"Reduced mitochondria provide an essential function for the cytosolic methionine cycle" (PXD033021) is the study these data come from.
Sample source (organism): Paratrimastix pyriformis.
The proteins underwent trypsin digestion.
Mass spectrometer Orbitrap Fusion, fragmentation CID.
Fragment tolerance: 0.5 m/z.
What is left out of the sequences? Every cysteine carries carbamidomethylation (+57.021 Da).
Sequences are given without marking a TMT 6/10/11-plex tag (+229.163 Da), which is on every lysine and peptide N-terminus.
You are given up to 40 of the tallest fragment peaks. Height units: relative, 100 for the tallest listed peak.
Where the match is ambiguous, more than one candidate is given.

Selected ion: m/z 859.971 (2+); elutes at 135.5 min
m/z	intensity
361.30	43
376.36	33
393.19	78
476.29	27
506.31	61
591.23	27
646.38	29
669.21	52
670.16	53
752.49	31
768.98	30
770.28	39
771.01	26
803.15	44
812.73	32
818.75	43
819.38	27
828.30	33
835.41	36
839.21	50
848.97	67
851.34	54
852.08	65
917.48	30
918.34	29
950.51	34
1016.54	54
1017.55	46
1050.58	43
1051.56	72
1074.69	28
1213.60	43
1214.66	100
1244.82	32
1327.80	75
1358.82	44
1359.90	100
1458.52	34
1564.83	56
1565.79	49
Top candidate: YLYTFVLNDVSR (0.99)
Formula: C78[13C]4H124N17[15N]O22; Theoretical neutral mass: 1717.9242 Da; Bond coverage: 8 of 11; Protein match: Large subunit ribosomal protein L38e (PAPYR_7711, A0ABQ8UC90); Protein's organism: Paratrimastix pyriformis; Observed mass: 1717.927 Da
Peak assignments:
- y3, 361.30
- b1, 393.19
- y4, 476.29
- b2, 506.31
- b4-H2O, 752.49
- b4, 770.28
- b5, 917.48
- b6, 1016.54
- y9, 1050.58
- y10, 1213.60
- b9, 1358.82